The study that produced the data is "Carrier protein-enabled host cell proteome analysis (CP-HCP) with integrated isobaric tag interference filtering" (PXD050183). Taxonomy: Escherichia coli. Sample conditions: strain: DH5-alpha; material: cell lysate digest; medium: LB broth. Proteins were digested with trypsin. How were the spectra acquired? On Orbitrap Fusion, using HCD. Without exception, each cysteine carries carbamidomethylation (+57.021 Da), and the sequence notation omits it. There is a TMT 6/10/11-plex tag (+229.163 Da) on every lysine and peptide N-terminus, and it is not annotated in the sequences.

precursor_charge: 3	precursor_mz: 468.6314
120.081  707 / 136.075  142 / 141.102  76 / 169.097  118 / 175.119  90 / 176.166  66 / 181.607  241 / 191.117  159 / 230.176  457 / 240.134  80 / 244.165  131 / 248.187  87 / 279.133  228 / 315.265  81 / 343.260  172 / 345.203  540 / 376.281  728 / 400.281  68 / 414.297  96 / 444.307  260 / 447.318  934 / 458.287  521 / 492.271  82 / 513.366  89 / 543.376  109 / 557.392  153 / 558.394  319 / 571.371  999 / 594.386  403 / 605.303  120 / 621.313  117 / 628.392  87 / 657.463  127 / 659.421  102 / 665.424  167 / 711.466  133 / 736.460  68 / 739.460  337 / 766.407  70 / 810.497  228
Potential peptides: {"N[+0.9840]LLPAAFAK": "99%"}
Error: +9.5 ppm
Explained intensity: 63%
Bonds covered: 8 of 8
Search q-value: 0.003
Protein match: Glutamate/gamma-aminobutyrate antiporter (gadC, P58229)
Protein's organism: Escherichia coli
Observed mass: 1402.872 Da
Order taken from the database: none
Marked peaks: 571.371 [b3] | 447.318 [y2] | 376.281 [y1] | 120.081 [immonium F] | 345.203 [b1] | 458.287 [b2] | 594.386 [y3] | 739.460 [b5] | 810.497 [b6] | 665.424 [y4] | 711.466 [a5] | 169.097 [internal-PA] | 543.376 [a3] | 141.102 [internal-PA-CO] | 736.460 [y5]